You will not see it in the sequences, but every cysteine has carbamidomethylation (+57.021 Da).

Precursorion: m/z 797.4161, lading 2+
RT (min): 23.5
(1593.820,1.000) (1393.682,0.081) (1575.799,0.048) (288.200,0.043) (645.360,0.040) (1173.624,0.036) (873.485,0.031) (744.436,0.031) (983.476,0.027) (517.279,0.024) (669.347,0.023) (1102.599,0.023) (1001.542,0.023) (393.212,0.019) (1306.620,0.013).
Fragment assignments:
m/z 288.200: y(2)
m/z 517.279: y(5)
m/z 645.360: y(6)
m/z 744.436: y(7)
m/z 873.485: y(8)
m/z 1001.542: y(9)
m/z 1102.599: y(10)
m/z 1173.624: y(11)
m/z 1306.620: b(13)
m/z 1393.682: y(13)
m/z 1593.820: precursor
Top hit: SLGYATQEVKGGDLR, 99%
Chemical formula: C68H112N20O24; Monoisotopic mass: 1592.8158 Da; Error: +1.1 ppm; Matched intensity: 92%; Bond coverage: 9 of 14; Protein: SusC-like TonB-dependent receptor (Fjoh_0403, A5FMY7); Protein positions: 118-132; Measured neutral mass: 1592.818 Da; Order taken from the database: S1-L2, G3-Y4, G11-D13, L14-R15

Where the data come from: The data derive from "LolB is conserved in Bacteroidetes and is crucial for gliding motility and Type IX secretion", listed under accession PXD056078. This one is from Flavobacterium johnsoniae. The digestion used trypsin. MS/MS acquired on timsTOF Pro.